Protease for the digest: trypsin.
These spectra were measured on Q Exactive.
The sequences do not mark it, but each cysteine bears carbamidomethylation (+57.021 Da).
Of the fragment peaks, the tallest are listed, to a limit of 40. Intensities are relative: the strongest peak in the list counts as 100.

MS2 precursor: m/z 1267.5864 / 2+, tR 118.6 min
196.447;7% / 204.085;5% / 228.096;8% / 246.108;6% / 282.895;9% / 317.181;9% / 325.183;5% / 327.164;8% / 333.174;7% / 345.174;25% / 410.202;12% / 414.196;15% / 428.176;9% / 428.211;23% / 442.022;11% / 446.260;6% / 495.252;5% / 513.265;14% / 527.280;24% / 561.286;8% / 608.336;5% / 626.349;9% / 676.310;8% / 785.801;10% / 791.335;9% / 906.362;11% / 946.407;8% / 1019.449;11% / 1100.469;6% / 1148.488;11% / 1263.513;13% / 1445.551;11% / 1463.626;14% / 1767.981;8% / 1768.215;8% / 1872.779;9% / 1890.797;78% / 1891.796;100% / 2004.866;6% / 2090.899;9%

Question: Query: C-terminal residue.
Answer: Residue: lysine (K).

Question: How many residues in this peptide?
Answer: 24 residues in total.

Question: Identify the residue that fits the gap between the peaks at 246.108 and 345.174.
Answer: Gap 99.066: valine (V), residue mass 99.068.

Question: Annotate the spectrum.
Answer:
333.17,y3
446.26,y4
561.29,y5
676.31,y6
791.34,y7
906.36,y8
1019.45,y9
1148.49,y10
1263.51,y11
1463.63,y13
1890.80,y17
2090.90,y19
246.11,b3
345.17,b4
1872.78,y17-H2O
228.10,b3-H2O
327.16,b4-H2O
513.27,b6-H2O
626.35,b7-H2O
317.18,a4
428.18,internal PSNE
1891.80,y17 M+1

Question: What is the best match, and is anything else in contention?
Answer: STGVVSIPSNESLDELDDDDLGEK
Chance of being right: 99%
Other contenders: none found